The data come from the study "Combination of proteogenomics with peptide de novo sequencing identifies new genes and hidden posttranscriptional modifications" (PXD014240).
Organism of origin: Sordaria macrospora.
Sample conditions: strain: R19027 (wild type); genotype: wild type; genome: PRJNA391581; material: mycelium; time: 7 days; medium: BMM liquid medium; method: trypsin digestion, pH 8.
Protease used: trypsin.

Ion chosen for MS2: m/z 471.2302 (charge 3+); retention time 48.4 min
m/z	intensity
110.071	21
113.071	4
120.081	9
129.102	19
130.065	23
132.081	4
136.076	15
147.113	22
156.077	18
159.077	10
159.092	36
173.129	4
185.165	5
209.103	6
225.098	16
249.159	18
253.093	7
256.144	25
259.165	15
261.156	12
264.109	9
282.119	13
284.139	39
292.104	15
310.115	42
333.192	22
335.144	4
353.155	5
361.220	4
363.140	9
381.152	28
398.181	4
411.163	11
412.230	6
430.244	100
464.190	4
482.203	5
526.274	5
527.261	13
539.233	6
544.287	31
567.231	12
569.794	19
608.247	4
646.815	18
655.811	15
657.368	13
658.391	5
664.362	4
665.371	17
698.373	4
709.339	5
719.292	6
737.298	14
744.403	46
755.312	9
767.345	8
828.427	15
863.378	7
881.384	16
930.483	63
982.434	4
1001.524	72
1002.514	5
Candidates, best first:
#1 TGN(deam)HAWSLNPWK (confident, 98%)
Molecular formula: C65H90N18O18
Mass error: +0.5 ppm
Explained intensity: 71%
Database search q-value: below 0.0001
Protein: GST N-terminal domain-containing protein (SMACR_00542, A0A8S9A122)
Location: 17-28
Species: Sordaria macrospora
Precursor neutral mass: 1410.669 Da
Ion assignments: 110.07 Imm-H, 129.10 y1-H2O, 147.11 y1, 159.08 b2, 159.09 Imm-W, 209.10 internal HA, 225.10 internal N(deam)H-CO, 253.09 internal N(deam)H, 256.14 internal PW-CO, 284.14 internal PW, 310.12 internal GN(deam)H, 333.19 y2, 381.15 internal GN(deam)HA, 398.18 internal NPW, 411.16 b4, 430.24 y3, 464.19 b5-H2O, 482.20 b5, 526.27 y4-H2O, 527.26 y4-NH3, 544.29 y4, 569.79 y9 2+, 646.82 y11-H2O 2+, 655.81 y11 2+, 657.37 y5, 737.30 b7-H2O, 744.40 y6, 755.31 b7, 930.48 y7, 982.43 b9, 1001.52 y8